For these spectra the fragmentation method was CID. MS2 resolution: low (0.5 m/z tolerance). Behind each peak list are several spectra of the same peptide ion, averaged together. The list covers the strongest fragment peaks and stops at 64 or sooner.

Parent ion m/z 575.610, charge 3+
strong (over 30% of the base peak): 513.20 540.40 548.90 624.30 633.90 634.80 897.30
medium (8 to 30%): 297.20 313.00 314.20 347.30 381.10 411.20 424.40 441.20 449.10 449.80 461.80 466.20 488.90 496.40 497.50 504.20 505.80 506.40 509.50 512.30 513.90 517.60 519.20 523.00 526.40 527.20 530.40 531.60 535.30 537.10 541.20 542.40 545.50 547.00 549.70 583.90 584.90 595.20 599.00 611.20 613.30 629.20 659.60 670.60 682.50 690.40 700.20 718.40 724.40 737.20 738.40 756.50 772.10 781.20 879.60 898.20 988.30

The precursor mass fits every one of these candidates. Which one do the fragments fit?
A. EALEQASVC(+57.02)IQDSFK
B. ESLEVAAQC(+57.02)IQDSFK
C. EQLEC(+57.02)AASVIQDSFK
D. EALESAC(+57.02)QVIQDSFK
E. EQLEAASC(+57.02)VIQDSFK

Candidate B.

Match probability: 99%
Ion assignments: 381.10 is y3; 449.10 is y7^2; 513.20 is y8^2; 548.90 is y9^2; 611.20 is b6-H2O; 624.30 is y5; 629.20 is b6; 633.90 is y11^2; 700.20 is b7; 737.20 is y6; 897.30 is y7; 898.20 is y7 isotope; 988.30 is b9